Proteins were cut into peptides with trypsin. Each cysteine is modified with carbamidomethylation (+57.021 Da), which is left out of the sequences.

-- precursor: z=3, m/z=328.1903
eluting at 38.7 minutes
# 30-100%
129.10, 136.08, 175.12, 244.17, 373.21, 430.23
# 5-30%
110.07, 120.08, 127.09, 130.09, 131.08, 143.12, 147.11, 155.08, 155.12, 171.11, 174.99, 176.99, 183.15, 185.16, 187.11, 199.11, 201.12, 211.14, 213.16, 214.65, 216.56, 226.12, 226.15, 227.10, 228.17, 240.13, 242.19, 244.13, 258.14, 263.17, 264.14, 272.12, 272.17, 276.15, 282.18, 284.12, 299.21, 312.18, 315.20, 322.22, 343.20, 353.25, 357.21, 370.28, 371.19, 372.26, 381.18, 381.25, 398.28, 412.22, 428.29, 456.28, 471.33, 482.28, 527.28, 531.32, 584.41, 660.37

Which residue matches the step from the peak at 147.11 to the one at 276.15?
The two peaks differ by 129.04; this matches glutamate (E), residue mass 129.04.

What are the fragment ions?
129.10 -> y1-H2O+, 130.09 -> y1-NH3+, 147.11 -> y1+, 187.11 -> y3++, 242.19 -> b2+, 258.14 -> y2-H2O+, 264.14 -> y5++, 276.15 -> y2+, 284.12 -> int GPE, 343.20 -> int KDV, 357.21 -> b3+, 371.19 -> y7++, 373.21 -> y3+, 381.18 -> int PGPE, 412.22 -> y4-H2O+, 428.29 -> a4+, 430.23 -> y4+, 456.28 -> b4+, 527.28 -> y5+

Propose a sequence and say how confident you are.
LKDVPGPEK (prob. 99%)

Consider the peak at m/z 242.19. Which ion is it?
m/z 242.19 represents b2+, namely the first 2 residues (LK), charge 1+.

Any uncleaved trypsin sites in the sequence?
Cleavage did not occur after K2; the total is 1.

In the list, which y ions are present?
y1, y2, y3, y4, y5 and y7.